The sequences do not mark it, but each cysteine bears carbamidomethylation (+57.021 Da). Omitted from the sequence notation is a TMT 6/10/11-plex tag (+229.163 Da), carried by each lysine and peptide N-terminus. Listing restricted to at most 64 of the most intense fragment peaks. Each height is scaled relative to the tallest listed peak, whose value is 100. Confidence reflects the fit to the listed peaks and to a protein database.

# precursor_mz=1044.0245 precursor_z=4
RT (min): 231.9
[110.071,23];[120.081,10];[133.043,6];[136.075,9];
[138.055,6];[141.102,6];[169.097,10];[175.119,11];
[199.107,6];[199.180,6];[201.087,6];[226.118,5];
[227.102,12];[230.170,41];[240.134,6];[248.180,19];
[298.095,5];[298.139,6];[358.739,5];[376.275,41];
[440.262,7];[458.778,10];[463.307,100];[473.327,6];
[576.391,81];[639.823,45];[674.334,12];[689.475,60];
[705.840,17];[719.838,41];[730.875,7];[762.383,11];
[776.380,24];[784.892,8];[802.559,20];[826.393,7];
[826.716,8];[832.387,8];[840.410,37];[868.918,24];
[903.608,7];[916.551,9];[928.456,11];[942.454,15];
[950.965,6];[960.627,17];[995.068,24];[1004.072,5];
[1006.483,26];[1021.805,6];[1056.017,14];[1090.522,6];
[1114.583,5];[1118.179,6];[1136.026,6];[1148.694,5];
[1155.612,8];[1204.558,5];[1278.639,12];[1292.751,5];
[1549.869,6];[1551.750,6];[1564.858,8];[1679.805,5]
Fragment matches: 110.071 Imm-H, 120.081 Imm-F, 133.043 Imm-C(cam), 201.087 int. EA, 230.170 intact tag, 298.095 int. CH, 358.739 b2^2, 376.275 y1, 458.778 b4^2, 463.307 y2, 576.391 y3, 639.823 b7^2, 689.475 y4, 719.838 b8^2, 776.380 b9^2, 802.559 y5, 832.387 b17^3, 840.410 b10^2, 868.918 b11^2, 903.608 y6, 916.551 b4, 942.454 b12^2, 960.627 y7, 1006.483 b13^2, 1056.017 b14^2, 1136.026 b15^2, 1148.694 y9, 1204.558 b16^2, 1278.639 b7, 1292.751 y11, 1551.750 b9, 1564.858 y15, 1679.805 b10
Proposed peptides: {"KEAESCDCLQGFQVCHSLGGGTGSGMGTLLISK via the M+1 peak": 0.99}
Mods: only the fixed ones
Monoisotopic mass: 4171.0779 Da
Share of listed intensity explained: 73%
Bonds covered: 23 of 32
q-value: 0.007
Taxon: Chlamydomonas reinhardtii
Stretches of unproven order: K1-E2, A3-E4, S5-D7, G19-T22, G23-S24, G25-M26

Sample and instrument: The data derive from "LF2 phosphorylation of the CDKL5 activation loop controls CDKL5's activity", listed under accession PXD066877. Sample origin: Chlamydomonas reinhardtii. Proteolytic enzyme: trypsin. MS2 fragmentation method: HCD.